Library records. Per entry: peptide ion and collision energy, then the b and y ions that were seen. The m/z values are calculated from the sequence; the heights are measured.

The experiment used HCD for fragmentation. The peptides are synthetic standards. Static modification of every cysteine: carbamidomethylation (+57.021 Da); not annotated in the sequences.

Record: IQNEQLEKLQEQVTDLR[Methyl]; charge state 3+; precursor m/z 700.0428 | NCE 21
242.1499: I = 280 [b2+]
302.2187: I = 80 [y2+]
356.1928: I = 50 [b3+]
373.2138: I = 30 [y6++]
417.2456: I = 20 [y3+]
437.7351: I = 30 [y7++]
485.2354: I = 60 [b4+]
492.2614: I = 10 [b8++]
501.7644: I = 60 [y8++]
518.2933: I = 220 [y4+]
548.8035: I = 30 [b9++]
558.3064: I = 20 [y9++]
612.8328: I = 200 [b10++]
617.3617: I = 130 [y5+]
622.3539: I = 100 [y10++]
677.3541: I = 150 [b11++]
686.8752: I = 130 [y11++]
726.3781: I = 30 [b6+]
741.3834: I = 230 [b12++]
743.4172: I = 140 [y12++]
745.4203: I = 130 [y6+]
790.9175: I = 210 [b13++]
807.4465: I = 220 [y13++]
855.4207: I = 50 [b7+]
871.9678: I = 120 [y14++]
874.4629: I = 160 [y7+]
898.9549: I = 120 [b15++]
928.9893: I = 999 [y15++]
993.0186: I = 50 [y16++]
1002.5214: I = 60 [y8+]
1096.5997: I = 50 [b9+]

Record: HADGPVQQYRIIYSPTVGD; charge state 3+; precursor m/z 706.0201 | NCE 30
134.0448: I = 300 [y1+]
191.0663: I = 390 [y2+]
209.1033: I = 380 [b2+]
239.6059: I = 20 [b5++]
289.1401: I = 50 [b6++]
290.1347: I = 240 [y3+]
324.1302: I = 220 [b3+]
353.1694: I = 20 [b7++]
381.1517: I = 80 [b4+]
391.1823: I = 30 [y4+]
488.2351: I = 260 [y5+]
575.2672: I = 90 [y6+]
576.7809: I = 190 [b10++]
577.2729: I = 220 [b6+]
633.3229: I = 330 [b11++]
689.8649: I = 599 [b12++]
705.3315: I = 30 [b7+]
738.3304: I = 20 [y7+]
771.3966: I = 699 [b13++]
814.9126: I = 999 [b14++]
819.9279: I = 50 [y14++]
833.3900: I = 50 [b8+]
863.4390: I = 50 [b15++]
896.9650: I = 40 [y16++]
913.9628: I = 549 [b16++]
954.4785: I = 40 [y17++]
963.4971: I = 50 [b17++]
964.4986: I = 30 [y9+]

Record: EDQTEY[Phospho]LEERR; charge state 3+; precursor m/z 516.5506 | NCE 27
166.1137: I = 20 [y2++]
175.1190: I = 30 [y1+]
230.6350: I = 40 [y3++]
245.0768: I = 30 [b2+]
295.1562: I = 30 [y4++]
331.2201: I = 30 [y2+]
351.6983: I = 70 [y5++]
373.1354: I = 10 [b3+]
460.2627: I = 20 [y3+]
473.2131: I = 390 [y6++]
537.7344: I = 490 [y7++]
588.2582: I = 999 [y8++]
652.2875: I = 80 [y9++]
709.8010: I = 120 [y10++]
945.4189: I = 10 [y6+]

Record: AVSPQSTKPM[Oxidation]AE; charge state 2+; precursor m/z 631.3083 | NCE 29
148.0604: I = 40 [y1+]
171.1128: I = 240 [b2+]
219.0975: I = 60 [y2+]
258.1448: I = 120 [b3+]
454.2131: I = 30 [y8++]
463.1857: I = 220 [y4+]
502.7395: I = 999 [y9++]
546.2555: I = 390 [y10++]
591.2807: I = 70 [y5+]
692.3284: I = 50 [y6+]
779.3604: I = 390 [y7+]
907.4189: I = 100 [y8+]
1004.4717: I = 290 [y9+]
1091.5038: I = 100 [y10+]

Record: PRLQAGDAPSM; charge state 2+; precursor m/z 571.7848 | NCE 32
150.0583: I = 110 [y1+]
237.0903: I = 140 [y2+]
254.1611: I = 40 [b2+]
334.1431: I = 529 [y3+]
367.2452: I = 20 [b3+]
369.6983: I = 140 [b7++]
453.7432: I = 50 [b9++]
495.3038: I = 70 [b4+]
497.2592: I = 20 [b10++]
566.3409: I = 40 [b5+]
623.3624: I = 40 [b6+]
738.3893: I = 999 [b7+]
809.4265: I = 959 [b8+]
993.5112: I = 60 [b10+]

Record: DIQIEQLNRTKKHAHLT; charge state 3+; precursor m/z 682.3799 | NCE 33
120.0655: I = 40 [y1+]
229.1183: I = 699 [b2+]
233.1496: I = 140 [y2+]
357.1768: I = 839 [b3+]
370.2085: I = 400 [y3+]
441.2456: I = 160 [y4+]
470.2609: I = 80 [b4+]
546.3253: I = 40 [y9++]
578.3045: I = 180 [y5+]
603.3467: I = 100 [y10++]
659.8887: I = 130 [y11++]
670.3701: I = 10 [b11++]
706.3995: I = 140 [y6+]
723.9180: I = 250 [y12++]
734.4175: I = 20 [b12++]
788.4393: I = 849 [y13++]
834.4944: I = 20 [y7+]
844.9814: I = 999 [y14++]
906.9950: I = 100 [b15++]
909.0107: I = 769 [y15++]
935.5421: I = 20 [y8+]

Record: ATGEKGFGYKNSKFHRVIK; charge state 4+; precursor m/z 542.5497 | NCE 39
147.1128: I = 999 [y1+]
173.0921: I = 340 [b2+]
218.1466: I = 60 [y5+++]
244.1292: I = 80 [b5++]
260.1969: I = 200 [y2+]
326.7163: I = 140 [y5++]
359.2653: I = 60 [y3+]
400.2505: I = 80 [y6++]
419.5911: I = 60 [y10+++]
464.2980: I = 100 [y7++]
507.8140: I = 140 [y8++]
515.3664: I = 180 [y4+]
544.2725: I = 80 [b6+]
560.9826: I = 80 [y14+++]
564.8354: I = 230 [y9++]
603.6809: I = 210 [y15+++]
628.8829: I = 220 [y10++]
652.4253: I = 539 [y5+]
665.7023: I = 170 [y17+++]
699.3848: I = 340 [y18+++]
738.9254: I = 310 [y12++]
799.4937: I = 679 [y6+]
812.4595: I = 250 [y13++]
840.9703: I = 819 [y14++]
905.0178: I = 140 [y15++]
927.5887: I = 130 [y7+]
1014.6207: I = 240 [y8+]
1128.6637: I = 260 [y9+]

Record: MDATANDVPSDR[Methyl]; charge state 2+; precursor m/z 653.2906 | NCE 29
189.1346: I = 100 [y1+]
247.0747: I = 300 [b2+]
304.1616: I = 10 [y2+]
318.1118: I = 240 [b3+]
391.1936: I = 20 [y3+]
419.1595: I = 110 [b4+]
488.2463: I = 999 [y4+]
490.1966: I = 40 [b5+]
530.2569: I = 20 [y10++]
587.3148: I = 350 [y5+]
604.2396: I = 20 [b6+]
702.3417: I = 230 [y6+]
719.2665: I = 50 [b7+]
816.3846: I = 559 [y7+]
818.3349: I = 20 [b8+]
887.4218: I = 480 [y8+]
988.4694: I = 240 [y9+]
1059.5065: I = 110 [y10+]
1174.5334: I = 60 [y11+]

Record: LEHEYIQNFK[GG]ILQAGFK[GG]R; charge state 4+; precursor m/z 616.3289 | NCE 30
175.1190: I = 160 [y1+]
243.1339: I = 100 [b2+]
282.6663: I = 90 [y3++]
311.1770: I = 90 [y4++]
336.6530: I = 40 [b5++]
346.6956: I = 110 [y5++]
380.1928: I = 110 [b3+]
393.1951: I = 30 [b6++]
417.2568: I = 200 [y2+]
457.2243: I = 70 [b7++]
509.2354: I = 150 [b4+]
564.3253: I = 260 [y3+]
587.7800: I = 40 [b9++]
621.3467: I = 999 [y4+]
644.8779: I = 210 [y9++]
672.2988: I = 549 [b5+]
692.3839: I = 899 [y5+]
708.8489: I = 100 [b10++]
718.4120: I = 150 [y10++]
765.3910: I = 260 [b11++]
775.4335: I = 100 [y11++]
785.3828: I = 440 [b6+]
820.4424: I = 320 [y6+]
821.9330: I = 100 [b12++]
839.4628: I = 80 [y12++]
913.4414: I = 140 [b7+]
933.5265: I = 270 [y7+]
1027.4844: I = 120 [b8+]
1046.6106: I = 80 [y8+]
1174.5527: I = 130 [b9+]

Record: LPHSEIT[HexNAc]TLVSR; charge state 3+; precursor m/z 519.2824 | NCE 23
175.1190: I = 110 [y1+]
211.1441: I = 509 [b2+]
237.6554: I = 90 [y4++]
262.1510: I = 460 [y2+]
288.1792: I = 140 [y5++]
348.2030: I = 999 [b3+]
361.2194: I = 989 [y3+]
435.2350: I = 320 [b4+]
440.2427: I = 310 [y6++]
474.3035: I = 500 [y4+]
496.7848: I = 100 [y7++]
564.2776: I = 460 [b5+]
575.3511: I = 639 [y5+]
879.4782: I = 130 [y6+]
992.5623: I = 120 [y7+]

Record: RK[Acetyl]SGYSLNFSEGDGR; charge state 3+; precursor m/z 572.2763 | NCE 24
232.1404: I = 160 [y2+]
310.6353: I = 20 [y6++]
327.2139: I = 20 [b2+]
347.1674: I = 30 [y3+]
361.1850: I = 130 [b6++]
384.1696: I = 120 [y7++]
404.1888: I = 370 [y4+]
414.2459: I = 20 [b3+]
417.7271: I = 80 [b7++]
441.1910: I = 80 [y8++]
471.2674: I = 60 [b4+]
474.7485: I = 190 [b8++]
497.7331: I = 30 [y9++]
533.2314: I = 460 [y5+]
548.2827: I = 440 [b9++]
591.7988: I = 60 [b10++]
620.2634: I = 999 [y6+]
634.3307: I = 260 [b5+]
721.3628: I = 589 [b6+]
767.3318: I = 480 [y7+]
834.4468: I = 440 [b7+]
881.3748: I = 450 [y8+]
948.4897: I = 490 [b8+]
994.4589: I = 20 [y9+]
1095.5582: I = 50 [b9+]

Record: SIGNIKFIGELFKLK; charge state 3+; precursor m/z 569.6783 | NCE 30
147.1128: I = 40 [y1+]
201.1234: I = 180 [b2+]
258.1448: I = 70 [b3+]
260.1969: I = 40 [y2+]
324.7258: I = 20 [y5++]
388.2918: I = 50 [y3+]
389.2471: I = 20 [y6++]
417.7578: I = 40 [y7++]
474.2999: I = 20 [y8++]
535.3602: I = 90 [y4+]
547.8340: I = 20 [y9++]
611.8815: I = 10 [y10++]
613.3668: I = 10 [b6+]
648.4443: I = 90 [y5+]
725.4450: I = 110 [y12++]
753.9557: I = 999 [y13++]
760.4352: I = 60 [b7+]
777.4869: I = 50 [y6+]
810.4978: I = 20 [y14++]
834.5084: I = 330 [y7+]
873.5193: I = 10 [b8+]
930.5407: I = 20 [b9+]
947.5924: I = 120 [y8+]
1059.5834: I = 20 [b10+]
1094.6609: I = 150 [y9+]